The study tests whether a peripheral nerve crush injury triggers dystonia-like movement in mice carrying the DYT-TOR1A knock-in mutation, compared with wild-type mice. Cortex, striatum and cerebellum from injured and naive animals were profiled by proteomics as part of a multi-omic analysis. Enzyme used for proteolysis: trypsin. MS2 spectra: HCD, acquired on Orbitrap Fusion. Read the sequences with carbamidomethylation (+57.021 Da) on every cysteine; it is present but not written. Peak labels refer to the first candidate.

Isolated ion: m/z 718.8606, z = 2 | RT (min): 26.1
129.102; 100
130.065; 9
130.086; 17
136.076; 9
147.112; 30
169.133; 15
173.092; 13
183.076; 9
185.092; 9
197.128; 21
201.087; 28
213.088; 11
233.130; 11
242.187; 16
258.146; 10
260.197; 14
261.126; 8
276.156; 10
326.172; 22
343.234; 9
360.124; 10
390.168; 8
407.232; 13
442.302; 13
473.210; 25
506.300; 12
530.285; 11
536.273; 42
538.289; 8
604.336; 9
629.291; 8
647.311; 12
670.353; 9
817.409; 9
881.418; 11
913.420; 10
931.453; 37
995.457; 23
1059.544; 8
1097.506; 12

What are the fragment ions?
147.112 [y(1)+] | 260.197 [y(2)+] | 407.232 [y(3)+] | 506.300 [y(4)+] | 881.418 [y(7)+] | 995.457 [y(8)+] | 201.087 [b(2)+] | 129.102 [y(1)-H2O+] | 130.086 [y(1)-NH3+] | 242.187 [y(2)-H2O+] | 343.234 [y(3)-CH4SO+] | 442.302 [y(4)-CH4SO+] | 817.409 [y(7)-CH4SO+] | 931.453 [y(8)-CH4SO+] | 1059.544 [y(9)-CH4SO+] | 183.076 [b(2)-H2O+] | 173.092 [a(2)+]

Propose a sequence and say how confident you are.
{"EALKNEMDVM[+15.9949]IK": 0.99}

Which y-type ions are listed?
y1, y2, y3, y4, y7 and y8.

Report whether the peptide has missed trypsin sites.
1; cleavage was missed after K4.

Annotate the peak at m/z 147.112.
That peak, m/z 147.112, is y(1)+: the last residue (K), charge 1+.